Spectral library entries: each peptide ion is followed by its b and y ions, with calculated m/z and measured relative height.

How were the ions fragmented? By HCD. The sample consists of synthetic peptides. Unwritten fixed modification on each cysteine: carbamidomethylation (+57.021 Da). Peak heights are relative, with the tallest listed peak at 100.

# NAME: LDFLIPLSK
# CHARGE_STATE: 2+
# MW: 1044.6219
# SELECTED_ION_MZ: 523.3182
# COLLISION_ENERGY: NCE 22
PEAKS
147.113;2 (y1)
229.118;94 (b2)
234.145;5 (y2)
347.229;2 (y3)
376.187;48 (b3)
409.263;71 (y7²⁺)
444.282;100 (y4)
466.776;2 (y8²⁺)
489.271;38 (b4)
557.366;81 (y5)
602.355;21 (b5)
670.450;46 (y6)
817.518;85 (y7)
932.545;25 (y8)

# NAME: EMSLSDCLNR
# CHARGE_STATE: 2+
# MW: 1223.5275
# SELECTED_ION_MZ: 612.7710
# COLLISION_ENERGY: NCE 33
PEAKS
175.119;9 (y1)
261.090;10 (b2)
289.162;10 (y2)
348.122;6 (b3)
402.246;6 (y3)
439.213;2 (y7²⁺)
562.277;31 (y4)
677.304;29 (y5)
764.336;100 (y6)
877.420;22 (y7)
964.452;57 (y8)
1095.492;1 (y9)

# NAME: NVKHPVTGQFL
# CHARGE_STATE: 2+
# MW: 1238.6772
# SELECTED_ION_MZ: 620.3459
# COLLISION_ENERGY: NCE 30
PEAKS
132.102;16 (y1)
214.119;29 (b2)
279.170;100 (y2)
407.229;4 (y3)
417.235;8 (b8²⁺)
464.250;8 (y4)
479.272;23 (b4)
481.264;70 (b9²⁺)
513.790;6 (y9²⁺)
554.799;57 (b10²⁺)
565.298;8 (y5)
675.394;38 (b6)
761.419;23 (y7)
776.441;13 (b7)
833.463;12 (b8)
898.478;10 (y8)
961.521;75 (b9)
1026.573;22 (y9)
1108.590;13 (b10)

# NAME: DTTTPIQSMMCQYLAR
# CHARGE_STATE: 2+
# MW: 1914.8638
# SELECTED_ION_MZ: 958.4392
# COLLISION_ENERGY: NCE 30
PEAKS
175.119;8 (y1)
217.082;10 (b2)
246.156;12 (y2)
318.130;3 (b3)
359.240;6 (y3)
419.177;4 (b4)
522.303;7 (y4)
644.286;16 (y10²⁺)
650.362;3 (y5)
700.828;3 (y11²⁺)
749.354;72 (y12²⁺)
799.878;10 (y13²⁺)
810.393;25 (y6)
844.405;3 (b8)
941.433;33 (y7)
1072.474;21 (y8)
1159.506;75 (y9)
1287.564;50 (y10)
1400.648;11 (y11)
1497.701;100 (y12)
1557.638;3 (b13)

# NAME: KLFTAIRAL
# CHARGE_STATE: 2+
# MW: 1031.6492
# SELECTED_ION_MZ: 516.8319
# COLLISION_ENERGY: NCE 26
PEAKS
242.186;15 (b2)
359.240;3 (y3)
389.255;7 (b3)
396.242;1 (y7²⁺)
415.766;4 (b7²⁺)
451.285;4 (b8²⁺)
472.324;7 (y4)
490.302;3 (b4)
543.361;13 (y5)
561.340;2 (b5)
644.409;30 (y6)
674.424;2 (b6)
791.477;100 (y7)
904.561;55 (y8)

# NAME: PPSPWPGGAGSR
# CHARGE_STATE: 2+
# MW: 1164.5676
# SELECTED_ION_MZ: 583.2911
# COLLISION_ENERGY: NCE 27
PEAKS
282.145;40 (b3)
442.722;60 (y9²⁺)
486.238;20 (y10²⁺)
534.765;80 (y11²⁺)
601.305;100 (y7)
884.437;80 (y9)
971.469;40 (y10)
1068.522;40 (y11)

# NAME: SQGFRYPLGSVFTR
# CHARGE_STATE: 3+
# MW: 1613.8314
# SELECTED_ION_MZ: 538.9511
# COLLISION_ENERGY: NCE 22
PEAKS
216.098;25 (b2)
261.655;1 (y4²⁺)
273.119;2 (b3)
333.682;1 (y6²⁺)
370.180;2 (b6²⁺)
418.706;5 (b7²⁺)
423.235;10 (y3)
438.751;3 (y8²⁺)
475.248;8 (b8²⁺)
503.759;3 (b9²⁺)
520.282;1 (y9²⁺)
522.303;4 (y4)
547.275;3 (b10²⁺)
596.809;1 (b11²⁺)
598.333;3 (y10²⁺)
609.336;4 (y5)
666.357;22 (y6)
671.867;6 (y11²⁺)
700.378;100 (y12²⁺)
739.352;3 (b6)
779.441;3 (y7)

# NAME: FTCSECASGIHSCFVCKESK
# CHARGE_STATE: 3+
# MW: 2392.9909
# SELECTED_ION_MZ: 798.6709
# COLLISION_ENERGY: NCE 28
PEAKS
147.113;3 (y1)
234.145;11 (y2)
249.123;32 (b2)
409.154;6 (b3)
625.229;3 (b5)
641.289;12 (y10²⁺)
651.313;5 (y5)
726.342;15 (y12²⁺)
769.858;25 (y13²⁺)
805.377;29 (y14²⁺)
885.392;56 (y15²⁺)
949.913;48 (y16²⁺)
993.429;100 (y17²⁺)
1073.445;94 (y18²⁺)
1123.969;24 (y19²⁺)
1124.450;23 (b19²⁺)
1144.513;6 (y9)
1281.571;5 (y10)

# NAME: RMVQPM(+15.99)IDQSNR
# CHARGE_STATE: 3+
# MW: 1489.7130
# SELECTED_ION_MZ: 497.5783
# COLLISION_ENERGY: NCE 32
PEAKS
175.119;7 (y1)
258.142;18 (b4²⁺)
288.149;4 (b2)
289.162;2 (y2)
306.668;12 (b5²⁺)
376.194;10 (y3)
380.186;3 (b6²⁺)
387.217;19 (b3)
488.729;18 (y8²⁺)
504.252;37 (y4)
515.276;100 (b4)
619.279;51 (y5)
732.363;40 (y6)
759.364;15 (b6)
879.399;4 (y7)
976.452;3 (y8)